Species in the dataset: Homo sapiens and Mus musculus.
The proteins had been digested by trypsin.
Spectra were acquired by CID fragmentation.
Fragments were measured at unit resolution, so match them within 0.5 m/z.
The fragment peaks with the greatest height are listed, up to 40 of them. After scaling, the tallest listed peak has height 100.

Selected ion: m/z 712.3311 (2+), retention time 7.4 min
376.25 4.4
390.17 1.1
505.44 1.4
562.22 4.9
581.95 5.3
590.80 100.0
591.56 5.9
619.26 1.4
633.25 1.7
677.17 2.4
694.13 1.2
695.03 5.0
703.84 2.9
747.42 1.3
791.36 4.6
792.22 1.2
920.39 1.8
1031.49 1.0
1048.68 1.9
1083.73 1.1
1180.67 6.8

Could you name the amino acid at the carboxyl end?
Lysine, symbol K.

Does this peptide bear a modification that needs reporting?
Yes, this peptide has a TMT 6/10/11-plex tag on K10.

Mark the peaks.
376.25 y1; 562.22 y3; 581.95 y8-H2O^2+; 590.80 y8^2+; 633.25 b5; 677.17 y4; 791.36 y5; 792.22 y5 13C; 1180.67 y8

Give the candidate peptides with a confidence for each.
NEPYENDGEK[+229.1629] (99%)

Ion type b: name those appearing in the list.
b5.

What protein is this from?
Phosphatidylinositol transfer protein beta isoform (Pitpnb, P53811, Mus musculus), residues 45 to 54.

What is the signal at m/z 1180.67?
m/z 1180.67 is identified as y8, representing the last 8 residues (PYENDGEK), charge 1+.